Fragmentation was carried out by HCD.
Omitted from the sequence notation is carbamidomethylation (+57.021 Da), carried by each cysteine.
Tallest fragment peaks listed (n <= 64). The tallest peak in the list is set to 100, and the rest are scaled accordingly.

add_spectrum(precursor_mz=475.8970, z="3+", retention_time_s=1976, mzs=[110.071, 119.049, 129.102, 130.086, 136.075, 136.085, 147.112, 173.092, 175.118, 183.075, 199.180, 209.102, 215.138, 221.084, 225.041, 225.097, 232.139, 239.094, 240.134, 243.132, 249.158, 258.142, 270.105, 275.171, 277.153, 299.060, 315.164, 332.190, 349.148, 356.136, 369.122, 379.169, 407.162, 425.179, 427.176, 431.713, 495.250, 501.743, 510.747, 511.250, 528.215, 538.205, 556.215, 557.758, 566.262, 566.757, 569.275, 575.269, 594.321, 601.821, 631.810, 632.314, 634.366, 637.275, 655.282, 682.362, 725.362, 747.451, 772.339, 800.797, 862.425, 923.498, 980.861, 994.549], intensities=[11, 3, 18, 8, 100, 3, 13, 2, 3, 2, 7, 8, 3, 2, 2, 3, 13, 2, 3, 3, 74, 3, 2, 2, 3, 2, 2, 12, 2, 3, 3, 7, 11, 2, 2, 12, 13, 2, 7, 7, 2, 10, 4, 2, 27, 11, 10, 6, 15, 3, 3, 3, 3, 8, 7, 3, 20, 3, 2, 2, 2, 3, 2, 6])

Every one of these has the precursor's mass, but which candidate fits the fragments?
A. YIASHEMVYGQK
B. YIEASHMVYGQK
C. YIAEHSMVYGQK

B, peptide YIEASHMVYGQK.

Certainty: high, 99%
Assigned peaks: 110.071 imm H | 129.102 y1-H2O | 130.086 y1-NH3 | 136.075 imm Y | 147.112 y1 | 215.138 int(IE-CO) | 225.097 int(SH) | 243.132 int(IE) | 249.158 a2 | 258.142 y2-NH3 | 275.171 y2 | 277.153 b2 | 315.164 y3-NH3 | 332.190 y3 | 349.148 int(YGQ) | 356.136 int(SHM) | 425.179 int(EASH) | 427.176 int(ASHM) | 431.713 y7++ | 495.250 y4 | 501.743 y9-H2O++ | 510.747 y9++ | 511.250 y9++ M+1 | 566.262 y10-H2O++ | 566.757 y10-NH3++ | 575.269 y10++ | 594.321 y5 | 631.810 y11++ | 632.314 y11++ M+1 | 725.362 y6 | 862.425 y7